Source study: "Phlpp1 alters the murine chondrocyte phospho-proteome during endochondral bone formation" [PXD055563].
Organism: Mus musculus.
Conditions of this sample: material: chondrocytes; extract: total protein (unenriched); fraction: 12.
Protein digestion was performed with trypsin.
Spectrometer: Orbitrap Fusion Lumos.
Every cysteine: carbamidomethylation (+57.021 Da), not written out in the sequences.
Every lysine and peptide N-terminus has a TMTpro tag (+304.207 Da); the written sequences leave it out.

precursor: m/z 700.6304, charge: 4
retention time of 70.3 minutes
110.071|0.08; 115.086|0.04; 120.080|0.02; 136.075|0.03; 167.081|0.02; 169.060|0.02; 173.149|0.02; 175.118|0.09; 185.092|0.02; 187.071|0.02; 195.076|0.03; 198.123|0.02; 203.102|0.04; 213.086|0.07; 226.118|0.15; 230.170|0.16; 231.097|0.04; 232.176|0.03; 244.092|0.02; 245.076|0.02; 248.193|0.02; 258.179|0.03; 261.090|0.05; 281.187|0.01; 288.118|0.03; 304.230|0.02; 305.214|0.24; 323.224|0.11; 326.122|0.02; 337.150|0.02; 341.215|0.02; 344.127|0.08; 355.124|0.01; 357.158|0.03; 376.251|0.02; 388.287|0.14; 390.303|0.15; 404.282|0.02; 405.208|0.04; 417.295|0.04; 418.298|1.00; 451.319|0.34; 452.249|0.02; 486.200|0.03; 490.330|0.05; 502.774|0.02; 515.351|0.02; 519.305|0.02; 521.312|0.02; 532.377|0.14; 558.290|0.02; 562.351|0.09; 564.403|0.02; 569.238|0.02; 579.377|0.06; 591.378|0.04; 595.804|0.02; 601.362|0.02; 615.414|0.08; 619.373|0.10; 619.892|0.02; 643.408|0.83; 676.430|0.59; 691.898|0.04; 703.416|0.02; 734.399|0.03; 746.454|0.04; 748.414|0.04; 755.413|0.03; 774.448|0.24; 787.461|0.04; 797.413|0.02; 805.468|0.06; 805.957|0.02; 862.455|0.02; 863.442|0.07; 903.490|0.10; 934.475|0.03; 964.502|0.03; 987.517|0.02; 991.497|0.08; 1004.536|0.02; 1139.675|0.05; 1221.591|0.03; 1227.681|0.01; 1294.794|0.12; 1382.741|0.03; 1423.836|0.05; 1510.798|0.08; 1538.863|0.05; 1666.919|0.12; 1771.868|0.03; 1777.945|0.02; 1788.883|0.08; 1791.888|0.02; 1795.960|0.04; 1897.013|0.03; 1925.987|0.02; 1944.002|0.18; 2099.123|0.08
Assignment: LPQMETEGADEGKEPQK [confident]
Modified residues: only the fixed ones | Share of listed intensity explained: 68% | From protein: E3 ubiquitin-protein ligase UBR4 (Ubr4, A2AN08) | Protein positions: 2594-2610 | Protein's organism: Mus musculus | Neutral mass: 2798.492 Da
Ion assignments:
y1: 451.319
y2: 579.377
y3: 676.430
y4: 805.468
y6: 1294.794
y7: 1423.836
y8: 1538.863
y10: 1666.919
y11: 1795.960
y12: 1897.013
b1: 418.298
b2: 515.351
b3: 643.408
b4: 774.448
b5: 903.490
b6: 1004.536
y2-NH3: 562.351
y4-H2O: 787.461
y7-H2O^2+: 703.416
y11-H2O: 1777.945
b6-NH3: 987.517
a1: 390.303
a3: 615.414
a4: 746.454
internal EG-H2O: 169.060
internal EG: 187.071
internal PQ-CO: 198.123
internal ET-CO: 203.102
internal ET-H2O: 213.086
internal PQ: 226.118
internal ET: 231.097
internal GAD: 244.092
internal DE: 245.076
internal ME: 261.090
internal TEG: 288.118
internal PQM: 357.158
internal PQME: 486.200
internal GK: 490.330
internal EGK-H2O: 601.362
internal EGK: 619.373
internal DEGK: 734.399
internal EGKE: 748.414
tag ion: 305.214